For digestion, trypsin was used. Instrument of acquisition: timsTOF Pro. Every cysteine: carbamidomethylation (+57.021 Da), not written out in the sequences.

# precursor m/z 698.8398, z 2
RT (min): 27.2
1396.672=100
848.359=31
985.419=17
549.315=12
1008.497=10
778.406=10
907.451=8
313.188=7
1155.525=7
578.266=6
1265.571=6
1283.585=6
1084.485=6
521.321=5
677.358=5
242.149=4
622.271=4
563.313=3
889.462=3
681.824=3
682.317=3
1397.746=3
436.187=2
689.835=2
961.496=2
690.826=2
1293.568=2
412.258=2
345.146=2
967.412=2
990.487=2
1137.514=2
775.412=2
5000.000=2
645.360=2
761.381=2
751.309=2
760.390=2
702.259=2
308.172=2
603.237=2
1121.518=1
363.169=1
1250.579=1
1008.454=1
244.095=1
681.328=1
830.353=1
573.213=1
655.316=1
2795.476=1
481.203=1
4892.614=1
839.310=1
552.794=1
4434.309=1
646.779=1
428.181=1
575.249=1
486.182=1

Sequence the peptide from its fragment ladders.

The precursor is at m/z 698.8398, its charge is 2+, and its neutral mass is 1395.665 Da.

With water plus a proton (19.018) as the starting point, the y ladder from the C-terminus reads:
y(n) 436.187: +417.169 = an unassigned stretch
y(n) 622.271: +186.084 = W
y(n) 751.309: +129.038 = E
y(n) 848.359: +97.050 = P
y(n) 985.419: +137.060 = H
y(n) 1084.485: +99.066 = V
y(n) 1155.525: +71.040 = A
y(n) 1283.585: +128.060 = Q
How far from the last y ion to MH+? 113.09 = L/I

Start at 1.007 (a proton) and follow the b series from the N-terminus:
b2 242.149: +241.142 = a gap, perhaps L/I + Q
b3 313.188: +71.039 = A
b4 412.258: +99.070 = V
b5 549.315: +137.057 = H
b7 775.412: +226.097 = a gap, perhaps E + P
b8 961.496: +186.084 = W
b9 1121.518: +160.022 = C(+57.02)
b10 1250.579: +129.061 = E
Final b -> MH+ less water: 128.08 = K

Answer: the peptide is IQAVHPEWCEK, with calculated mass 1395.661 Da. The steps do not tell L from I, so the letters chosen there are not shown by the ladders.

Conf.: confident, 99%
Peak labels: 242.149 = b2; 308.172 = internal AVH; 313.188 = b3; 412.258 = b4; 436.187 = y3; 521.321 = a5; 549.315 = b5; 573.213 = internal PEWC; 578.266 = y9^2+; 622.271 = y4; 689.835 = p-H2O^2+; 702.259 = internal PEWCE; 751.309 = y5; 775.412 = b7; 830.353 = y6-H2O; 848.359 = y6; 961.496 = b8; 967.412 = y7-H2O; 985.419 = y7; 1084.485 = y8; 1121.518 = b9; 1137.514 = y9-H2O; 1155.525 = y9; 1250.579 = b10; 1265.571 = y10-H2O; 1283.585 = y10; 1396.672 = p